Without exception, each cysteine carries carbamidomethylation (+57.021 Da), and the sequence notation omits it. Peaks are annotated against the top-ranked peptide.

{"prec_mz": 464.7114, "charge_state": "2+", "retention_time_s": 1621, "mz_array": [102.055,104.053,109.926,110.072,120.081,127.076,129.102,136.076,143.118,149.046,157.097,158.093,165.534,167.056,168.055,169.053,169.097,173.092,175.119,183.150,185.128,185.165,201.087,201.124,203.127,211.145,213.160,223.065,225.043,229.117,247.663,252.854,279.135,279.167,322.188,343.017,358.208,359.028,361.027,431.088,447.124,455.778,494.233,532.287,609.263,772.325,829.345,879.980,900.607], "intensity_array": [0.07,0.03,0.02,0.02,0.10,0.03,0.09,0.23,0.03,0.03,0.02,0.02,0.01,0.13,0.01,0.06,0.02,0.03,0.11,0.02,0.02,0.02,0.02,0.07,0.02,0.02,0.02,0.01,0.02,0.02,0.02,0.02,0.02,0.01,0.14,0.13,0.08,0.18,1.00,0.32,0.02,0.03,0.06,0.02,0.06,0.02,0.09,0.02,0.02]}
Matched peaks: 120.081 immonium F | 129.102 a2 | 136.076 immonium Y | 157.097 b2 | 158.093 y1-17 | 175.119 y1 | 322.188 y2 | 494.233 y4 | 609.263 y5 | 772.325 y6 | 829.345 y7
Interpretation: VGYDGDFR
Est. probability: 99%
PTMs: none
Chemical formula: C41H57N11O14
Monoisotopic mass: 927.4086 Da
Mass error: -0.4 ppm
Matched intensity: 26%
Bond coverage: 6 of 7
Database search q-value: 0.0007
From protein: Os02g0108400 protein (Os02g0108400, A0A0P0VDS0)
Location: 173-180
Neutral mass: 927.408 Da

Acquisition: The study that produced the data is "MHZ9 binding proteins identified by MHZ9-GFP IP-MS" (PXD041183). Taxonomy: Oryza sativa. Conditions of this sample: material: etiolated seedlings; treatment: ethylene; dose: 10 μL/L; time: 8 h ethylene, 2-day-old seedlings; extract: GFP-Trap immunoprecipitation. The proteins underwent trypsin digestion. Acquisition instrument: Q Exactive.